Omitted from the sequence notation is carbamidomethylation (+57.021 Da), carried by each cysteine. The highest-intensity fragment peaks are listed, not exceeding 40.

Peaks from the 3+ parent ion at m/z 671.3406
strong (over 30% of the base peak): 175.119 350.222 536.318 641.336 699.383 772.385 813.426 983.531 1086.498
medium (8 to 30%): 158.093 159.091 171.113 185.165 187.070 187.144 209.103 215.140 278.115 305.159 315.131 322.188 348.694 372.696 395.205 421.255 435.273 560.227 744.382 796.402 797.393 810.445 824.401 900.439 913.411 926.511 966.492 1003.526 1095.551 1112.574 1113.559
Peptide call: VIHAYGMQEGLNYTLFR - 0.99
Mods: none; Chemical formula: C92H138N24O25S; Backbone bonds with an ion: 13 of 16; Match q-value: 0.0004; Measured neutral mass: 2011.000 Da; Residues whose order the peaks leave open: V1-H3, Y5-G6
Annotation: 158.09 y1-NH3, 171.11 GL internal, 175.12 y1, 185.17 a2, 187.07 EG internal, 187.14 TL-CO internal, 209.10 HA internal, 215.14 TL internal, 278.12 NY internal, 305.16 y2-NH3, 315.13 QEG internal, 322.19 y2, 350.22 b3, 421.26 b4, 435.27 y3, 536.32 y4, 641.34 b6, 699.38 y5, 744.38 a7, 772.39 b7, 796.40 y6-NH3, 813.43 y6, 900.44 b8, 926.51 y7, 966.49 y8-NH3, 983.53 y8, 1086.50 b10, 1095.55 y9-NH3, 1112.57 y9

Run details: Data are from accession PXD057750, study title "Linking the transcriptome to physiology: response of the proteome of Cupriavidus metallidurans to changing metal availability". The sample material stems from Cupriavidus metallidurans CH34. The sample: medium: Tris-buffered mineral salt medium with sodium gluconate. Peptides were produced with trypsin as the protease. Measured on Orbitrap Exploris 480 (HCD).